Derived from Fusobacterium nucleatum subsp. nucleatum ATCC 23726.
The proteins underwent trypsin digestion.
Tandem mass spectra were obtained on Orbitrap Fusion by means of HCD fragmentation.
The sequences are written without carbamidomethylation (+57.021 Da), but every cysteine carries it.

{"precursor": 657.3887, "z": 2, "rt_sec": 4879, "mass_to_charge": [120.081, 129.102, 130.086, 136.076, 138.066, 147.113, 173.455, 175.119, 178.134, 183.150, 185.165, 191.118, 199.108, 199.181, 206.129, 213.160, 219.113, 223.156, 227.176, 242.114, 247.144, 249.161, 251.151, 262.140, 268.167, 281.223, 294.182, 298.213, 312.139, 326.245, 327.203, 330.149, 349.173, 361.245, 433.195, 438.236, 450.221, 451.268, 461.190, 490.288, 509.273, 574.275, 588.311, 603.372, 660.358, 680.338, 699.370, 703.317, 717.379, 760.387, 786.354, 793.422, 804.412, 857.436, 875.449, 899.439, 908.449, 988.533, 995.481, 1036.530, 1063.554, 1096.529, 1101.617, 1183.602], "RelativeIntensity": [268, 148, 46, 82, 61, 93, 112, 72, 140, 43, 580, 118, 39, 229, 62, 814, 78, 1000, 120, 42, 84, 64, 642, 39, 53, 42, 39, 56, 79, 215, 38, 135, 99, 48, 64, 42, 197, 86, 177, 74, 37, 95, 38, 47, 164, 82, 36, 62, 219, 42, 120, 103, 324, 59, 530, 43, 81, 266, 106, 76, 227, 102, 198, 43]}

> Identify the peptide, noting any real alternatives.
IVIIASGPLTSDK
Confidence: 99%
Also possible: nothing close

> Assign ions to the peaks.
y1-H2O = 129.10 | y1-NH3 = 130.09 | y1 = 147.11 | a2 = 185.17 | internal-II-CO = 199.18 | b2 = 213.16 | internal-II = 227.18 | internal-SGP = 242.11 | y2 = 262.14 | internal-GPL = 268.17 | internal-IIA = 298.21 | b3 = 326.25 | y3 = 349.17 | y4-NH3 = 433.20 | y4 = 450.22 | y6 = 660.36 | y7-H2O = 699.37 | y7 = 717.38 | y8 = 804.41 | y9-H2O = 857.44 | y9 = 875.45 | y10 = 988.53 | y11 = 1101.62
Likely also present: FATSDLNDLYR, 2+, precursor 657.82. Ions: y1 = 175.12 | b2 = 219.11 | y3 = 451.27 | y5 = 680.34 | y6 = 793.42 | y7 = 908.45 | y8 = 995.48 | y9 = 1096.53